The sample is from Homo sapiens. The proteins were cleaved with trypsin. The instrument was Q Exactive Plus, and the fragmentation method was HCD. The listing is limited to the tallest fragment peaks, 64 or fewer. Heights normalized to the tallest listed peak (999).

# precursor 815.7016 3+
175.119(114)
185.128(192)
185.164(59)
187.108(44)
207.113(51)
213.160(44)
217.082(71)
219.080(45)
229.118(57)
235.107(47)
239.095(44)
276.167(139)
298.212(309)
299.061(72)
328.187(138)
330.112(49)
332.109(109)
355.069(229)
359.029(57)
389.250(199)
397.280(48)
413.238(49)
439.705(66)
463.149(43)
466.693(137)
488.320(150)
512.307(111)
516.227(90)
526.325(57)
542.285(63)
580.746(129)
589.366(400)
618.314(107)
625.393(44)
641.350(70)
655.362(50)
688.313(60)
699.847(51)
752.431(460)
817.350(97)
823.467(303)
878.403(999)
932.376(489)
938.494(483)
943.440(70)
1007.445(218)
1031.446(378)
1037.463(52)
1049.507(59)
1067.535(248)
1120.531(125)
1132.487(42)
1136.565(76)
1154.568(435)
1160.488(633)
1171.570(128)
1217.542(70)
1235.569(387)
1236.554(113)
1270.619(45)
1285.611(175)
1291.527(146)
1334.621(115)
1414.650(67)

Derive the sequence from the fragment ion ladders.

With m/z 815.7016 and charge 3+, the precursor has a neutral mass of 2444.083 Da.

y-ion series, C-terminus onward, starting at 19.018 (water plus a proton):
y1 175.119: +156.101 = R
y2 276.167: +101.048 = T
y3 389.250: +113.083 = L/I
y4 488.320: +99.070 = V
y5 589.366: +101.046 = T
y6 752.431: +163.065 = Y
y7 823.467: +71.036 = A
y8 938.494: +115.027 = D
y9 1067.535: +129.041 = E
y10 1154.568: +87.033 = S
y11 1285.611: +131.043 = M
y12 1414.650: +129.039 = E
From the last y ion up to MH+: 1030.44 = an unresolved gap

b series | from N-terminus | start H+ (1.007):
b(n) 688.313: +687.306 = an unresolved gap
b(n) 817.350: +129.037 = E
b(n) 932.376: +115.026 = D
b(n) 1031.446: +99.070 = V
b(n) 1160.488: +129.042 = E
b(n) 1291.527: +131.039 = M

Combined: [gap 687.306]EDVEMSEDAYTVLTR. These steps give only the mass of each gap. Read L as L or I.

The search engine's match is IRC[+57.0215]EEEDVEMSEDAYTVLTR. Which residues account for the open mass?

IRC[+57.0215]EE weighs 687.301, for the gap of 687.306.
The peptide's calculated mass is 2444.084 Da.

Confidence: 99%
Annotated peaks: y1 = 175.119, internal VL-CO = 185.164, internal AY-CO = 207.113, internal VL = 213.160, internal SE = 217.082, internal MS = 219.080, internal VE = 229.118, internal AY = 235.107, y2 = 276.167, internal SED = 332.109, y3 = 389.250, internal MSED = 463.149, b7++ = 466.693, y4 = 488.320, b8++ = 516.227, b9++ = 580.746, y5 = 589.366, b5 = 688.313, y6 = 752.431, b6 = 817.350, y7 = 823.467, b7 = 932.376, y8 = 938.494, b8 = 1031.446, y9 = 1067.535, a9 = 1132.487, y10-H2O = 1136.565, y10 = 1154.568, b9 = 1160.488, y11 = 1285.611, b10 = 1291.527, y12 = 1414.650